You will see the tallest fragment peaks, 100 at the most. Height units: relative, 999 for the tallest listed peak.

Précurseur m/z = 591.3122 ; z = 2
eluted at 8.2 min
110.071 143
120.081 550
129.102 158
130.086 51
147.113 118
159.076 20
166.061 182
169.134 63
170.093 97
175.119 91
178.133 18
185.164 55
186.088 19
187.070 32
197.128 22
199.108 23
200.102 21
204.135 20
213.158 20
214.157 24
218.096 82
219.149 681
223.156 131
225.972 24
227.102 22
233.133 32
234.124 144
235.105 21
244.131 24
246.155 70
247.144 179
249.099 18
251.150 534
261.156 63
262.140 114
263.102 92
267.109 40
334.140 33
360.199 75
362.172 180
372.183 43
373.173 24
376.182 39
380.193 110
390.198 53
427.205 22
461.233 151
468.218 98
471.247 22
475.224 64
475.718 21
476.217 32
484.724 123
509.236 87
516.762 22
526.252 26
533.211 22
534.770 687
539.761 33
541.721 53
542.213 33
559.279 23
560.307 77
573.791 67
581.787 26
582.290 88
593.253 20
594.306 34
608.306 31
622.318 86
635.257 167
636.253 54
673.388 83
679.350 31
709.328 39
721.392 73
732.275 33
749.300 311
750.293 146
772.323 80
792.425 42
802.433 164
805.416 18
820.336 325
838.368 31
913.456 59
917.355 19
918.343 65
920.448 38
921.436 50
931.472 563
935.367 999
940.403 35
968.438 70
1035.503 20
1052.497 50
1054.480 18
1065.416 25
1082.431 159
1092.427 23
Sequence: LHEELVAQDK (prob. 0.99)
PTMs: none | Elemental formula: C51H84N14O18 | Observed mass: 1180.610 Da | Residues whose order the peaks leave open: none
Peak identities: 147.113 y1+; 262.140 y2+; 390.198 y3+; 461.233 y4+; 560.307 y5+; 673.388 y6+; 802.433 y7+; 931.472 y8+; 534.770 y9++; 251.150 b2+; 380.193 b3+; 509.236 b4+; 622.318 b5+; 721.392 b6+; 792.425 b7+; 1035.503 b9+; 129.102 y1-H2O+; 130.086 y1-NH3+; 244.131 y2-H2O+; 373.173 y3-NH3+; 913.456 y8-H2O+; 526.252 y9-NH3++; 223.156 a2+; 471.247 int EELV; 110.071 H immonium
Apparently also in the isolation window: VFDANC[+57.0215]DNAR/2 at m/z 591.25, with 175.119 y1+; 246.155 y2+; 247.144 b2+; 360.199 y3+; 362.172 b3+; 475.224 y4+; 635.257 y5+; 749.300 y6+; 820.336 y7+; 935.367 y8+; 1082.431 y9+

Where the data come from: Organism(s): Scophthalmus maximus. Recorded for this sample: material: liver lipid droplets; time: 48 hours post-injection; treatment: PBS injection (control). Proteins were cut into peptides with trypsin. For these measurements the instrument was Q Exactive HF and fragmentation was done by HCD.